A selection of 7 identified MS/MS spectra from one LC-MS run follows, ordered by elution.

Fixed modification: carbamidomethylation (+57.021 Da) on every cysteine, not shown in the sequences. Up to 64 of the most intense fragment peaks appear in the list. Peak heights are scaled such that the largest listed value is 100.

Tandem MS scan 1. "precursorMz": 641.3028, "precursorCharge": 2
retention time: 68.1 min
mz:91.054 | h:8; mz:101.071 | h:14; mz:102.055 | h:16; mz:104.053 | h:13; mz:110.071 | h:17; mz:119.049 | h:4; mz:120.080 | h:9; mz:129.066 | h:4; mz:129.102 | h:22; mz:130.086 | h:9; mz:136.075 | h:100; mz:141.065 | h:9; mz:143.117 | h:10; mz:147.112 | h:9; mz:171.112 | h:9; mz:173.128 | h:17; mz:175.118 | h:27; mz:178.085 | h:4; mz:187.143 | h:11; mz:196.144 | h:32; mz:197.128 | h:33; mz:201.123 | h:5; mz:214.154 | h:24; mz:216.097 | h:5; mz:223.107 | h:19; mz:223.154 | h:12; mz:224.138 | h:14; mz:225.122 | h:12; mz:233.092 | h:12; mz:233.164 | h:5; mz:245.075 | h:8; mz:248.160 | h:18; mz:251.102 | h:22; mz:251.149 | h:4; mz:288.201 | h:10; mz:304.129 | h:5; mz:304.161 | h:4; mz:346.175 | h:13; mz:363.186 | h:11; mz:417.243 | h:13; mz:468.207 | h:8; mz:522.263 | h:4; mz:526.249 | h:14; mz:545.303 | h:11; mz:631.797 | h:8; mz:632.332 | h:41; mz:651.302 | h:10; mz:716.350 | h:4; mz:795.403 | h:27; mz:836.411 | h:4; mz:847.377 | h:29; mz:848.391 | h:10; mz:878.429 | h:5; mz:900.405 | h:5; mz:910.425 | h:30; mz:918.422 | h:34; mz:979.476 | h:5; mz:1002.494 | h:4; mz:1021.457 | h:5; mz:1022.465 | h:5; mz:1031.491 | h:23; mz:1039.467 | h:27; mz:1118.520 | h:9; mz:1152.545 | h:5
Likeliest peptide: YSIAGTYYDTK (very strong)
Mods: none | Monoisotopic mass: 1280.5925 Da | Bond coverage: 8 of 10 | Observed mass: 1280.591 Da
Peak labels: 129.102 = y1-H2O; 130.086 = y1-NH3; 136.075 = Imm-Y; 147.112 = y1; 223.107 = a2; 233.092 = b2-H2O; 248.160 = y2; 251.102 = b2; 346.175 = b3-H2O; 363.186 = y3; 526.249 = y4; 847.377 = y7; 900.405 = y8-H2O; 918.422 = y8; 1031.491 = y9; 1118.520 = y10

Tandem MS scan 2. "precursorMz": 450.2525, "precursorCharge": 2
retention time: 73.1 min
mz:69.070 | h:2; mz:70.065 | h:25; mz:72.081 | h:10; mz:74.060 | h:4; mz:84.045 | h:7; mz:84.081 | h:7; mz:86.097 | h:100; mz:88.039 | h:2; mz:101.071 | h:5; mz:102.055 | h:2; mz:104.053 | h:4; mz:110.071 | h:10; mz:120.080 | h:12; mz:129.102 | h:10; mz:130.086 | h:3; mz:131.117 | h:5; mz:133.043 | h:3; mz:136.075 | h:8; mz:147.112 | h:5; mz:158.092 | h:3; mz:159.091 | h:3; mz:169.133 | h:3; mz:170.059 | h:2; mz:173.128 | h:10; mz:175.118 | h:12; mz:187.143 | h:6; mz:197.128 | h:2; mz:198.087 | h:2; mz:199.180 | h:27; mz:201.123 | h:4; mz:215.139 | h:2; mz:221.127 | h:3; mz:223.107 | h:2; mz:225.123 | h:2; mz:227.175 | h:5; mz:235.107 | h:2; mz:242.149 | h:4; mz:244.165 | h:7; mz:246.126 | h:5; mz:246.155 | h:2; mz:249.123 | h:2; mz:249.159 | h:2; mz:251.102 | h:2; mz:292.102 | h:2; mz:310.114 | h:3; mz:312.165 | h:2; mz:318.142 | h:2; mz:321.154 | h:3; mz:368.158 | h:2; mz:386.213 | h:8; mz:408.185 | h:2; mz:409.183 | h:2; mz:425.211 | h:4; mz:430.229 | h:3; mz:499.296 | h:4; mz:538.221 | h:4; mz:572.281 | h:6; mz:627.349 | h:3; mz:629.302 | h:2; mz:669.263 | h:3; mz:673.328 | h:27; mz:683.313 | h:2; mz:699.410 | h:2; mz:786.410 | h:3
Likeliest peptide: LITFSYR (very strong)
Mods: none | Monoisotopic mass: 898.4913 Da | Bond coverage: 5 of 6 | Observed mass: 898.490 Da
Peak labels: 74.060 = Imm-T; 86.097 = Imm-L/I; 120.080 = Imm-F; 136.075 = Imm-Y; 158.092 = y1-NH3; 175.118 = y1; 187.143 = int(IT-CO); 197.128 = int(IT-H2O); 199.180 = a2; 215.139 = int(IT); 221.127 = int(TF-CO); 223.107 = int(SY-CO); 227.175 = b2; 235.107 = int(FS); 249.123 = int(TF); 251.102 = int(SY); 321.154 = y2-NH3; 408.185 = y3-NH3; 425.211 = y3; 572.281 = y4; 673.328 = y5; 786.410 = y6

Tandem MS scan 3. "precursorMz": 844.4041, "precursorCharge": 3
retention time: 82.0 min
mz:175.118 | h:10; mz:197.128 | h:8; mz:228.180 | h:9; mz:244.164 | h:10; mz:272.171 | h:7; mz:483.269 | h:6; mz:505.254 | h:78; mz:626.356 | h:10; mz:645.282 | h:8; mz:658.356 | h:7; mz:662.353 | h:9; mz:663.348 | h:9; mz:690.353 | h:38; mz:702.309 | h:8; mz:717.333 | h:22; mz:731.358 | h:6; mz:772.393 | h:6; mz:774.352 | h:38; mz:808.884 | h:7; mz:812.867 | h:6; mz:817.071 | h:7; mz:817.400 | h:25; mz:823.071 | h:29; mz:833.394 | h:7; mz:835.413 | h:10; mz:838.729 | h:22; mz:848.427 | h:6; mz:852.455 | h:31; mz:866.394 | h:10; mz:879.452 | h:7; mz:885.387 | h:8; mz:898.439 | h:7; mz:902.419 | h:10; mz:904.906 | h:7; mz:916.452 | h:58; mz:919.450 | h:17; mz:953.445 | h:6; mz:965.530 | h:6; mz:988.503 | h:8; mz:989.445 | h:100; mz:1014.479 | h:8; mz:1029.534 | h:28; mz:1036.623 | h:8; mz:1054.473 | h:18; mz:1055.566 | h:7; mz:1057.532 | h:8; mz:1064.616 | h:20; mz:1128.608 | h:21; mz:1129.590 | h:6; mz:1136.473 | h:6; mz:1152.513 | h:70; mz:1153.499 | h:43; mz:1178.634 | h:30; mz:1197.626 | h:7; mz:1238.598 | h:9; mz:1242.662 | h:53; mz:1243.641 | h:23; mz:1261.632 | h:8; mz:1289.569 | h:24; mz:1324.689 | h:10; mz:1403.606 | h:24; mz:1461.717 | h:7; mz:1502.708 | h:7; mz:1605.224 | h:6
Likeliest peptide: RVM[Oxidation]SSLPELVNHYSQGPDGLCR (strong)
Mods: oxidation on M3 | Monoisotopic mass: 2530.2057 Da | Bond coverage: 12 of 21 | Observed mass: 2530.190 Da
Peak labels: 175.118 = y1; 228.180 = a2; 505.254 = y4; 626.356 = b6-CH4SO; 645.282 = y11++; 690.353 = b6; 702.309 = y12++; 717.333 = y6; 774.352 = y7; 823.071 = parent-CH4SO+++; 838.729 = parent-NH3+++; 852.455 = b8-CH4SO; 879.452 = b15++; 885.387 = y8-NH3; 898.439 = b8-H2O; 902.419 = y8; 916.452 = b8; 989.445 = y9; 1029.534 = b9; 1128.608 = b10; 1152.513 = y10; 1242.662 = b11; 1289.569 = y11; 1403.606 = y12; 1502.708 = y13

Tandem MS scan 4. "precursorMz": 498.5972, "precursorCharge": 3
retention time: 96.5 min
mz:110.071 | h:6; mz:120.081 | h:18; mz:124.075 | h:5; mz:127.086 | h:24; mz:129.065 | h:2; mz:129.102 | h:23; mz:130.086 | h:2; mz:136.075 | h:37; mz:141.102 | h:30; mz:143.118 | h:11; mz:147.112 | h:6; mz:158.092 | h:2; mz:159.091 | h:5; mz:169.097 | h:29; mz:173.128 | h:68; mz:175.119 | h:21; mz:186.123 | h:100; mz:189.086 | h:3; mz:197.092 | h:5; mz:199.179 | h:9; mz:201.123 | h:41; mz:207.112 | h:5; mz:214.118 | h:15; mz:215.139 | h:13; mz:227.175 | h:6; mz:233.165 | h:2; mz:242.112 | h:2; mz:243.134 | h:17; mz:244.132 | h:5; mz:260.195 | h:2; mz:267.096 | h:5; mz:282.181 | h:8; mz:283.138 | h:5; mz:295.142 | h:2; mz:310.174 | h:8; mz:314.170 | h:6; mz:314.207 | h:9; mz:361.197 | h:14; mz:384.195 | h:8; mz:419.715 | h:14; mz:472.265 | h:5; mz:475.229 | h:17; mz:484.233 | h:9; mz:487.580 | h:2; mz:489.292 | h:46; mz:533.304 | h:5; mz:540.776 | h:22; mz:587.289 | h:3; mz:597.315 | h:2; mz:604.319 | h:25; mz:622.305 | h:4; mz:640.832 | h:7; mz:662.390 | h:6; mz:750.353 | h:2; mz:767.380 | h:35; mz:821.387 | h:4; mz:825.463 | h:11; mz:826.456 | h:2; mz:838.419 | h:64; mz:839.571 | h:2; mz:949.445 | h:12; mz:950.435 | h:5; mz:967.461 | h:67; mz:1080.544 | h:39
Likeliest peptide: NVSLLEAYDKWR (very strong)
Mods: none | Monoisotopic mass: 1492.7674 Da | Bond coverage: 10 of 11 | Observed mass: 1492.770 Da
Peak labels: 136.075 = Imm-Y; 158.092 = y1-NH3; 159.091 = Imm-W; 173.128 = int(SL-CO); 175.119 = y1; 186.123 = a2; 197.092 = b2-NH3; 199.179 = int(LL-CO); 201.123 = int(SL); 214.118 = b2; 215.139 = int(LE-CO); 227.175 = int(LL); 243.134 = int(LE); 283.138 = b3-H2O; 314.170 = int(LEA); 314.207 = int(SLL); 361.197 = y2; 384.195 = y5++; 419.715 = y6++; 472.265 = y3-NH3; 475.229 = y7-H2O++; 484.233 = y7++; 489.292 = y3; 540.776 = y8++; 587.289 = y4-NH3; 597.315 = y9++; 604.319 = y4; 640.832 = y10++; 750.353 = y5-NH3; 767.380 = y5; 821.387 = y6-NH3; 838.419 = y6; 949.445 = y7-H2O; 950.435 = y7-NH3; 967.461 = y7; 1080.544 = y8

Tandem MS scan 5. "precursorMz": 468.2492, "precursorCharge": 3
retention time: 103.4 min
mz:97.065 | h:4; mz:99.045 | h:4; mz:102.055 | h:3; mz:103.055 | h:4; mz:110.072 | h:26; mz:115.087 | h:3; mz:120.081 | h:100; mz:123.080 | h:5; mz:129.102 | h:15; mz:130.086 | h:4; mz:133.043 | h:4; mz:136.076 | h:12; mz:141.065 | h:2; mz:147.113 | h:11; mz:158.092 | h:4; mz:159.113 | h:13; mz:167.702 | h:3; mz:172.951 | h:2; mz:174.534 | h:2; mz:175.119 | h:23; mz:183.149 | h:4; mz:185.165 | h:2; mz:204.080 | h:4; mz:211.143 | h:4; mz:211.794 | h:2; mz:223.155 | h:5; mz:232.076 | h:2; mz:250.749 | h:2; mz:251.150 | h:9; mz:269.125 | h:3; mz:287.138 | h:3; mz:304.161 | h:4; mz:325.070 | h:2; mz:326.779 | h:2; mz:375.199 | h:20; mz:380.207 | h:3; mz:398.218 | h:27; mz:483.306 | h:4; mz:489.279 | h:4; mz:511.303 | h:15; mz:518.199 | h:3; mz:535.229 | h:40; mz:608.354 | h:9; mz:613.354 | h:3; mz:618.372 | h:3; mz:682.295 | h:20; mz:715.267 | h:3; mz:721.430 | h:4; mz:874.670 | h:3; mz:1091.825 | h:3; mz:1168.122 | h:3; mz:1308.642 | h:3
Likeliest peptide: FLHLPLFCAER (very strong)
Mods: only the fixed ones | Monoisotopic mass: 1401.7227 Da | Bond coverage: 8 of 10 | Observed mass: 1401.726 Da
Peak labels: 102.055 = Imm-E; 110.072 = Imm-H; 120.081 = Imm-F; 133.043 = Imm-C(cam); 158.092 = y1-NH3; 175.119 = y1; 183.149 = int(LP-CO); 204.080 = int(CA-CO); 211.143 = int(LP); 223.155 = int(LH-CO); 232.076 = int(CA); 251.150 = int(LH); 287.138 = y2-NH3; 304.161 = y2; 375.199 = y3; 380.207 = b3-H2O; 398.218 = b3; 483.306 = a4; 511.303 = b4; 518.199 = y4-NH3; 535.229 = y4; 608.354 = b5; 682.295 = y5

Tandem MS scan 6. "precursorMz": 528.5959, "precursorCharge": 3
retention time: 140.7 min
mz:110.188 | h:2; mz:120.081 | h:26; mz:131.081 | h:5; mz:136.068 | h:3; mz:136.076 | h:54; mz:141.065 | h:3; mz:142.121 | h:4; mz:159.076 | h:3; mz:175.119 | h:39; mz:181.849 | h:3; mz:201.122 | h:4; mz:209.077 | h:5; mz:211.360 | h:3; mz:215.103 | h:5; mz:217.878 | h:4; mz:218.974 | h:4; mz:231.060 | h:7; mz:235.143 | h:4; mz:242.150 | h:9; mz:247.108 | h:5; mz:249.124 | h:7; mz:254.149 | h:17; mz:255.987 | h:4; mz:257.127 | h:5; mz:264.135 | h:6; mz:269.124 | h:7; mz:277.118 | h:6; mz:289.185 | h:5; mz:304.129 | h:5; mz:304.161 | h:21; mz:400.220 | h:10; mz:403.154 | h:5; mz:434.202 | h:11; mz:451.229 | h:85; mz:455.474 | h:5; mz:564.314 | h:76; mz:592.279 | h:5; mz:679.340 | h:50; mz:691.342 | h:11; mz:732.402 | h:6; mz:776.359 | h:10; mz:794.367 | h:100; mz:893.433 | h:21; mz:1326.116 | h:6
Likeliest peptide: GTLQQYVDDLFER (very strong)
Mods: none | Monoisotopic mass: 1582.7627 Da | Bond coverage: 9 of 12 | Observed mass: 1582.766 Da
Peak labels: 120.081 = Imm-F; 131.081 = a2; 136.076 = Imm-Y; 141.065 = b2-H2O; 159.076 = b2; 175.119 = y1; 215.103 = int(VD); 231.060 = int(DD); 242.150 = int(LQ); 249.124 = int(FE-CO); 254.149 = b3-H2O; 277.118 = int(FE); 304.161 = y2; 400.220 = b4; 434.202 = y3-NH3; 451.229 = y3; 564.314 = y4; 679.340 = y5; 691.342 = b6; 776.359 = y6-H2O; 794.367 = y6; 893.433 = y7

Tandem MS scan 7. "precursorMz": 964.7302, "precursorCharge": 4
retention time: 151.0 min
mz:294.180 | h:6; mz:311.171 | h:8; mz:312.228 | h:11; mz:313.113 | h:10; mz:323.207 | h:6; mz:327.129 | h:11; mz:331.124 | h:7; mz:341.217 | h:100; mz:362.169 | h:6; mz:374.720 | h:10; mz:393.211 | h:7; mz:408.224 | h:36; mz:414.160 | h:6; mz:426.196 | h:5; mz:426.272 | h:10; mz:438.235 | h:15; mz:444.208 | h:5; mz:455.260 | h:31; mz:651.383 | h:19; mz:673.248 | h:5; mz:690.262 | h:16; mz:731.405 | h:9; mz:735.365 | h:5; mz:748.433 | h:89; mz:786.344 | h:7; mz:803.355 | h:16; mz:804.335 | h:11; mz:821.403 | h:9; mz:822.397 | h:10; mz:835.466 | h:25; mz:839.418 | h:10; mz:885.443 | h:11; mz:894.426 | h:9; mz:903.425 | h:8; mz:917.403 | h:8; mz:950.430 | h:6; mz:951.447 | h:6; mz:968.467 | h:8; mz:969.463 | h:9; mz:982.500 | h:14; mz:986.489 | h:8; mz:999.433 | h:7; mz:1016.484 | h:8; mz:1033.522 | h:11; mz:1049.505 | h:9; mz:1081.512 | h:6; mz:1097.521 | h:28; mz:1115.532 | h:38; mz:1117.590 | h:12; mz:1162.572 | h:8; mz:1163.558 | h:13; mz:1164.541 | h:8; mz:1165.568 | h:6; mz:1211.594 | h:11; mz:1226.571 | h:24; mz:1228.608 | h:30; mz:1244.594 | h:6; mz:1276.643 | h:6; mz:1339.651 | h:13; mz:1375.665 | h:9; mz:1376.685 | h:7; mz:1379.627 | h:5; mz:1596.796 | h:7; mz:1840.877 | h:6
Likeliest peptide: LVVNPDNSFEIFVDNTLVNEGSLLEDM[Oxidation]SPPVNPPK (very strong)
Mods: oxidation on M27 | Monoisotopic mass: 3854.8924 Da | Bond coverage: 16 of 34 | Observed mass: 3854.892 Da
Peak labels: 294.180 = int(PPV); 311.171 = int(VNP); 312.228 = b3; 313.113 = int(DNT-H2O); 323.207 = y3-H2O; 327.129 = int(NPD); 331.124 = int(DNT); 341.217 = y3; 362.169 = int(FVD); 374.720 = y7++; 408.224 = int(PPVN); 414.160 = int(PDNS); 426.196 = int(VNPD); 426.272 = b4; 438.235 = y4-NH3; 444.208 = int(DNTL); 455.260 = y4; 651.383 = y6; 731.405 = y7-NH3; 735.365 = b7-NH3; 748.433 = y7; 821.403 = b8-H2O; 822.397 = b8-NH3; 835.466 = y8; 839.418 = b8; 969.463 = b9-NH3; 982.500 = y9; 986.489 = b9; 1033.522 = y10-CH4SO; 1097.521 = y10; 1115.532 = b10; 1162.572 = y11-CH4SO; 1211.594 = b11-NH3; 1226.571 = y11; 1228.608 = b11; 1339.651 = y12; 1596.796 = y15

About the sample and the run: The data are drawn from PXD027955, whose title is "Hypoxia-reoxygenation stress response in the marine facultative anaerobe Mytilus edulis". Source species: Mytilus edulis. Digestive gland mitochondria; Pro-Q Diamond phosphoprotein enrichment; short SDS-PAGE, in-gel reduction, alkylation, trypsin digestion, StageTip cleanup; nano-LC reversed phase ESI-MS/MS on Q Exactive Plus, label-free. Sample conditions: material: digestive gland mitochondria; extract: phosphoprotein enrichment; treatment: hypoxia-reoxygenation (10 min anoxia, 15 min reoxygenation). Digested with trypsin.